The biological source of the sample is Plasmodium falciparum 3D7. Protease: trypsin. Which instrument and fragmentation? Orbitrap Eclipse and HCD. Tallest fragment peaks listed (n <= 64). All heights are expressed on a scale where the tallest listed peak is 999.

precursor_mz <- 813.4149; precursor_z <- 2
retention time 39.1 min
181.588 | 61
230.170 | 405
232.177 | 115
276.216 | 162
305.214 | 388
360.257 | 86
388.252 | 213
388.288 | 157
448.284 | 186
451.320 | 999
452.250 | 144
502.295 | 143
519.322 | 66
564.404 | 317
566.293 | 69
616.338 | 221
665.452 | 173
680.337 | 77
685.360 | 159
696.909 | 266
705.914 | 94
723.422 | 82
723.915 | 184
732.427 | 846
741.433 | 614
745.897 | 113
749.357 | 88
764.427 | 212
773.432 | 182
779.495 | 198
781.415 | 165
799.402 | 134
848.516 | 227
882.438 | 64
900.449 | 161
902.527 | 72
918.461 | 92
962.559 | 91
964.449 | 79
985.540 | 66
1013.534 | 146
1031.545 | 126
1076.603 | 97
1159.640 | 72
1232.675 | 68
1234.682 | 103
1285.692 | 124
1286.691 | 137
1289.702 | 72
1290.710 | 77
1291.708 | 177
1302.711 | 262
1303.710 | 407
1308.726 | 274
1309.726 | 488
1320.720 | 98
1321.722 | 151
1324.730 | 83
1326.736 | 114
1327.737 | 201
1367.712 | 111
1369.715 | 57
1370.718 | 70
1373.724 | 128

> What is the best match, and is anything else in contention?
1. [TMTpro]-M[Oxidation]NNS[Phospho]NTIK[TMTpro] 0.99

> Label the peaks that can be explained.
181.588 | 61 unassigned
230.170 | 405 unassigned
232.177 | 115 unassigned
276.216 | 162 unassigned
305.214 | 388 intact tag
360.257 | 86 unassigned
388.252 | 213 unassigned
388.288 | 157 unassigned
448.284 | 186 unassigned
451.320 | 999 y1
452.250 | 144 b1
502.295 | 143 b2-CH4SO
519.322 | 66 unassigned
564.404 | 317 y2
566.293 | 69 b2
616.338 | 221 b3-CH4SO
665.452 | 173 y3
680.337 | 77 b3
685.360 | 159 unassigned
696.909 | 266 unassigned
705.914 | 94 unassigned
723.422 | 82 unassigned
723.915 | 184 unassigned
732.427 | 846 unassigned
741.433 | 614 unassigned
745.897 | 113 unassigned
749.357 | 88 b4-H3PO4
764.427 | 212 precursor-H3PO4^2+
773.432 | 182 unassigned
779.495 | 198 y4
781.415 | 165 precursor-CH4SO^2+
799.402 | 134 unassigned
848.516 | 227 y5-H3PO4
882.438 | 64 unassigned
900.449 | 161 unassigned
902.527 | 72 unassigned
918.461 | 92 unassigned
962.559 | 91 y6-H3PO4
964.449 | 79 b6-H3PO4
985.540 | 66 unassigned
1013.534 | 146 unassigned
1031.545 | 126 unassigned
1076.603 | 97 y7-H3PO4
1159.640 | 72 unassigned
1232.675 | 68 unassigned
1234.682 | 103 unassigned
1285.692 | 124 unassigned
1286.691 | 137 unassigned
1289.702 | 72 unassigned
1290.710 | 77 unassigned
1291.708 | 177 unassigned
1302.711 | 262 unassigned
1303.710 | 407 unassigned
1308.726 | 274 unassigned
1309.726 | 488 unassigned
1320.720 | 98 unassigned
1321.722 | 151 unassigned
1324.730 | 83 unassigned
1326.736 | 114 unassigned
1327.737 | 201 unassigned
1367.712 | 111 unassigned
1369.715 | 57 unassigned
1370.718 | 70 unassigned
1373.724 | 128 unassigned

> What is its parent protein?
Protein HIRA (PF3D7_0501800, Q8I482), residues 491 to 498.

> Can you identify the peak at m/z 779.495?
Assignment for m/z 779.495: y4, i.e. the last 4 residues (NTIK), charge 1+.

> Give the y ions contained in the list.
y1, y2, y3 and y4.

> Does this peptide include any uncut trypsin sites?
Missed sites: 0.